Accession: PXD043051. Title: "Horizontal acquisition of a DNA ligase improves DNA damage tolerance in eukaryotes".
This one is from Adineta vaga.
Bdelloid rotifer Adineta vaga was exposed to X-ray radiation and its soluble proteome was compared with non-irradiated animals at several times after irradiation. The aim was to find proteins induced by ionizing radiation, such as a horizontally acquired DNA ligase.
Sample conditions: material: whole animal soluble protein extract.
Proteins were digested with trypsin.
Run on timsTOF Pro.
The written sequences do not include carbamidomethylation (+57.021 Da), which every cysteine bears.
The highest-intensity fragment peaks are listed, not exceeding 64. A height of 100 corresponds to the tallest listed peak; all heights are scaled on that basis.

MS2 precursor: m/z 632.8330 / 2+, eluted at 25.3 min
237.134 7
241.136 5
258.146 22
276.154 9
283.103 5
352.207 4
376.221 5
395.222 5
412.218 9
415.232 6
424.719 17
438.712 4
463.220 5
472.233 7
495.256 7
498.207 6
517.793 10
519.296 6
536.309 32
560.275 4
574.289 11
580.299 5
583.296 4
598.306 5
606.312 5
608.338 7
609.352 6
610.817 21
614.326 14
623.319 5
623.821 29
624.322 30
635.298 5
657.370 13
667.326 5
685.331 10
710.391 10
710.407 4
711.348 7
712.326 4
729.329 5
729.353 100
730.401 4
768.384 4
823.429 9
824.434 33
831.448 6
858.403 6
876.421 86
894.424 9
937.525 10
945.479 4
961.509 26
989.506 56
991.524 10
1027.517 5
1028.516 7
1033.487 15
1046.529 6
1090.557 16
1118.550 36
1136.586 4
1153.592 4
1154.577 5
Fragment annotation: 258.15 y2-H2O, 276.15 y2, 438.71 b7(2+), 495.26 b8(2+), 536.31 y4, 614.33 b5, 623.82 p-H2O(2+), 624.32 p-NH3(2+), 711.35 b6-H2O, 712.33 b6-NH3, 729.35 b6, 876.42 b7, 894.42 y7, 961.51 a8, 989.51 b8, 1033.49 y8-NH3, 1090.56 a9, 1118.55 b9
Possible identities: {"TIRNEDFLEK": "98%"}
Mods: none
Molecular formula: C55H89N15O19
Monoisotopic mass: 1263.6459 Da
Precursor mass error: +4.4 ppm
Cleavages seen: 6 of 9
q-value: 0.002
Precursor neutral mass: 1263.651 Da
Order taken from the database: T1-R3, N4-E5